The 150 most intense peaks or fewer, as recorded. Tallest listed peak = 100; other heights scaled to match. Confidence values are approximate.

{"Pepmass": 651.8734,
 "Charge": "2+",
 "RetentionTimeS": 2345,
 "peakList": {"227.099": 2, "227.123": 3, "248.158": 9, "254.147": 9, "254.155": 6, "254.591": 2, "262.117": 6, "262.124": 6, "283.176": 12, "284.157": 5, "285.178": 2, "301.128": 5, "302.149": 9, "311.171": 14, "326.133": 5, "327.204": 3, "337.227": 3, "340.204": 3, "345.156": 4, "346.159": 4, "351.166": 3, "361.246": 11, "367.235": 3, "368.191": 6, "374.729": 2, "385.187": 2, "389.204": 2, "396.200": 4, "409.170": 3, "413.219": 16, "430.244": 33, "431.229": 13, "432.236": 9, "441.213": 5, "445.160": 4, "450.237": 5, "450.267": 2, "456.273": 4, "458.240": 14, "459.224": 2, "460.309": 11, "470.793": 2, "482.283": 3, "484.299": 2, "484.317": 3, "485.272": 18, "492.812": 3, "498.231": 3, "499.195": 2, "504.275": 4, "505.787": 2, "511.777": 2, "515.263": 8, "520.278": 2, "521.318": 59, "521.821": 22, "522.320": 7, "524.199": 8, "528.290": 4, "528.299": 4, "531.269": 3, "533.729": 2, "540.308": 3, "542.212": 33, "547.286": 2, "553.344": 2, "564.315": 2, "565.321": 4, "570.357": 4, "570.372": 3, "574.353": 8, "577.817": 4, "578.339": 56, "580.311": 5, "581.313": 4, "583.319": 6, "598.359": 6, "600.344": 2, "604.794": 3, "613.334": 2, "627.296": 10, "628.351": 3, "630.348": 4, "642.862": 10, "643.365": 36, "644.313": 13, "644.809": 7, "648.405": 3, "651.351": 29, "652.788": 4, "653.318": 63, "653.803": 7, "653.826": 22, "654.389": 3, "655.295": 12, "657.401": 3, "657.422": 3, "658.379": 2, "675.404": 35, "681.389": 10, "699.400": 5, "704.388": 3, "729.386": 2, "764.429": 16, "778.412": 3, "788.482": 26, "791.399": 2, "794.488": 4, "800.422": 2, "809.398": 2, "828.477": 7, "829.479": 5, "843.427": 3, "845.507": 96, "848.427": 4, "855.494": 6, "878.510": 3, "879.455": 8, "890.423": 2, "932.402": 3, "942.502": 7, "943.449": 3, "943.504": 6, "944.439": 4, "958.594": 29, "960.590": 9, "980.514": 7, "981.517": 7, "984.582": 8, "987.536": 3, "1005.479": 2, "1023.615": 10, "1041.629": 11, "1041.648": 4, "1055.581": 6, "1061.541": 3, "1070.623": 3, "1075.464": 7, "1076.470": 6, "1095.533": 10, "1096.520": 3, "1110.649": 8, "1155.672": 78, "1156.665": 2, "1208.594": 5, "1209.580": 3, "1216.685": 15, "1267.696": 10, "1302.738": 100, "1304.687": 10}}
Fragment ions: 248.158 -> y(2) +TK, 361.246 -> y(3) +I, 460.309 -> y(4) +V, 574.353 -> y(5) +N, 675.404 -> y(6) +T, 788.482 -> y(7) +L, 845.507 -> y(8) +G, 958.594 -> y(9) +L, 1041.629 -> y(10) +T(-18.01), 521.318 -> y(10) 2+, 1155.672 -> y(11) +N, 578.339 -> y(11) 2+, 262.117 -> b(2) +FN, 345.156 -> b(3) +T(-18.01), 458.240 -> b(4) +L, 515.263 -> b(5) +G, 628.351 -> b(6) +L, 729.386 -> b(7) +T, 843.427 -> b(8) +N, 942.502 -> b(9) +V, 1055.581 -> b(10) +I, 657.401 -> y(6)-H2O, 658.379 -> y(6)-NH3, 828.477 -> y(8)-NH3, 470.793 -> y(9)-H2O 2+, 1023.615 -> y(10)-H2O, 441.213 -> b(4)-NH3, 498.231 -> b(5)-NH3, 430.244 -> a(4), 642.862 -> p-H2O 2+, 643.365 -> p-NH3 2+, 1302.738 -> p, 311.171 -> NT(-18.01)L internal, 327.204 -> NVI internal, 367.235 -> T(-18.01)LGL internal, 368.191 -> NT(-18.01)LG internal, 521.821 -> y(10) 2+ isotope, 522.320 -> y(10) 2+ 2nd isotope, 829.479 -> y(8)-NH3 isotope, 943.504 -> b(9) isotope
Interpretation: FNT(-18.01)LGLTNVITK (highly likely, 90%)
Mods: dehydration on T3 | Theoretical neutral mass: 1301.7343 Da | Protein: Protein-L-isoaspartate O-methyltransferase (pcm, B8GX51) | Precursor neutral mass: 1301.732 Da

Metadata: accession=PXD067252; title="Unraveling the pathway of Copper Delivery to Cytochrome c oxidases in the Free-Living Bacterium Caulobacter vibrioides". Source organism: Caulobacter vibrioides NA1000. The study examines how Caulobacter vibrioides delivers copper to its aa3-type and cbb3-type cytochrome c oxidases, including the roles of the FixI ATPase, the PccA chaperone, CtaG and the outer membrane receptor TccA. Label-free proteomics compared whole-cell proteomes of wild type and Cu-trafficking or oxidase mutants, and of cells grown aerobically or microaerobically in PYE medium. Sample details: strain: NA1000; material: whole cells. The enzyme used for digestion was trypsin. The spectra were recorded on timsTOF Pro.